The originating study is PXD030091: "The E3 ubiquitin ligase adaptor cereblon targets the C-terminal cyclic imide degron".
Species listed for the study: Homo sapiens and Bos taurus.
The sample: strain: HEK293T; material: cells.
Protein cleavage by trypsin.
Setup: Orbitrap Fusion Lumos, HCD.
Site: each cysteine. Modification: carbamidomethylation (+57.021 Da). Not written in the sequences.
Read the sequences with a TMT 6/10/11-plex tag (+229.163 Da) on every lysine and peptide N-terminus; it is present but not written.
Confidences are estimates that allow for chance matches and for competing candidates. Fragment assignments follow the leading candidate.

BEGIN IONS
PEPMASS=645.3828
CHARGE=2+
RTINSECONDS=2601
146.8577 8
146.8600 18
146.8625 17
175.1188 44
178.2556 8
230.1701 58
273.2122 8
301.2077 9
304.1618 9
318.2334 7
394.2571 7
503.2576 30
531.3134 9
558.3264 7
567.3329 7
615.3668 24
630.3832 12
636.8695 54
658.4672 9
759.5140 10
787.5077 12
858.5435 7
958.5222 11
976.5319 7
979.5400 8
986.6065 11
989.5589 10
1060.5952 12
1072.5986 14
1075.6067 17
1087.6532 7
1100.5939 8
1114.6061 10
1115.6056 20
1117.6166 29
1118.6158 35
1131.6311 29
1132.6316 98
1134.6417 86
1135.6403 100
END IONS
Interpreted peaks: y1 175.1188; y2 304.1618; y4 503.2576; y6 989.5589; b1 301.2077; b2 658.4672; b3 787.5077; b4 858.5435; b5 986.6065; b6++ 558.3264; a1 273.2122; a3 759.5140; precursor-NH3++ 636.8695; whole tag 230.1701
Candidates:
* AKEAQER (prob. 99%)
PTMs: only the fixed ones
Calculated mass: 1288.7505 Da
Matched intensity: 31%
Backbone bonds with an ion: 6 of 6
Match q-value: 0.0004
Order not fixed by the main ion series: none